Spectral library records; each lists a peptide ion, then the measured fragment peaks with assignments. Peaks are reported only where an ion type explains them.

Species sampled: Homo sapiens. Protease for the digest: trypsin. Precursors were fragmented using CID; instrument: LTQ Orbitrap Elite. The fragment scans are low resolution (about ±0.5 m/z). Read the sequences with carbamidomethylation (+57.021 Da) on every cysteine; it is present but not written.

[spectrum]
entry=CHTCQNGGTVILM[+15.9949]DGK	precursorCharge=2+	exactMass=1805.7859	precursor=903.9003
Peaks
- 280.03 : 21 [b2-H2O]
- 298.15 : 42 [b2]
- 399.17 : 20 [b3]
- 466.27 : 69 [y4]
- 579.29 : 66 [y5]
- 615.00 : 30 [b11^2+]
- 692.35 : 77 [y6]
- 693.33 : 30 [y6 M+1]
- 755.64 : 27 [y14^2+]
- 801.15 : 24 [b6]
- 802.53 : 22 [b14^2+]
- 841.54 : 31 [b7-NH3]
- 949.60 : 23 [y9]
- 1006.57 : 37 [y10]
- 1016.52 : 38 [b9]
- 1098.56 : 26 [b10-NH3]
- 1115.54 : 42 [b10]
- 1120.72 : 39 [y11]
- 1121.75 : 21 [y11 M+1]
- 1228.88 : 80 [b11]
- 1231.71 : 25 [y12-NH3]
- 1248.83 : 22 [y12]
- 1341.74 : 100 [b12]
- 1342.63 : 21 [b12 M+1]
- 1408.70 : 37 [y13]
- 1409.74 : 32 [y13 M+1]
- 1509.79 : 47 [y14]
- 1510.76 : 46 [y14 M+1]
- 1603.64 : 59 [b14]
Match confidence: near certain, 99%